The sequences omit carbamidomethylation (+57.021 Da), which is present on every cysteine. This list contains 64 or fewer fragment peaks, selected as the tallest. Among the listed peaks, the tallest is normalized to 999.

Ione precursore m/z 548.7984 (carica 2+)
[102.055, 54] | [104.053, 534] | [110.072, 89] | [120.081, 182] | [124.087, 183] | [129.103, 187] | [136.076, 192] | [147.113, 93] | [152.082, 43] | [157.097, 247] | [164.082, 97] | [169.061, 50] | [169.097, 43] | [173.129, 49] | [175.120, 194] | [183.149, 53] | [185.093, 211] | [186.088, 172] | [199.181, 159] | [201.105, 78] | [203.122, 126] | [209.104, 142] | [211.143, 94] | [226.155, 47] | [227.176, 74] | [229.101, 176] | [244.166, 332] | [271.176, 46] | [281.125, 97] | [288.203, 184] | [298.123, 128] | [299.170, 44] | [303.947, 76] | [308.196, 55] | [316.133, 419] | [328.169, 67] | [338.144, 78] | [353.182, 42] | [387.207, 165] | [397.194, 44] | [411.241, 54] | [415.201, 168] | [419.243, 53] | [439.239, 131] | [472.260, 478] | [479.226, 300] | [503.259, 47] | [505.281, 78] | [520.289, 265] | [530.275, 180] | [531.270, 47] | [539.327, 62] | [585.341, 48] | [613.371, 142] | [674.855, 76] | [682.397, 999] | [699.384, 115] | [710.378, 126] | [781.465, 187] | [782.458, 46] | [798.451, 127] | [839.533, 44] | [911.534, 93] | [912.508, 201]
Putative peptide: SPMVPLPMPK (99%)
Modifications: none | Elemental formula: C50H85N11O12S2 | Precursor mass error: +0.2 ppm | Matched intensity: 55% | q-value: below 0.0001 | Protein: Carnitine O-acetyltransferase (Crat, P47934) | Protein positions: 370-379 | Order taken from the database: P7-M8
Peak labels: 682.397: y6, 104.053: Imm-M, 472.260: y4, 316.133: b3, 244.166: y2, 157.097: a2, 185.093: b2, 912.508: y8, 129.103: y1-H2O, 781.465: y7, 229.101: PM internal, 415.201: b4, 387.207: a4, 439.239: PLPM internal, 298.123: b3-H2O, 211.143: PL internal, 147.113: y1, 201.105: PM-CO internal, 505.281: y9 2+, 328.169: PMV internal, 308.196: PLP internal, 183.149: PL-CO internal, 585.341: y5, 226.155: y2-H2O, 397.194: b4-H2O

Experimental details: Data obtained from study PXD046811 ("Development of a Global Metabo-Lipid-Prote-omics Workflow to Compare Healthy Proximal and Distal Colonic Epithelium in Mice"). Species of origin: Mus musculus. The sample: genotype: wild type; health: healthy. Protein cleavage by trypsin. Acquisition details: instrument Q Exactive HF-X, fragmentation HCD.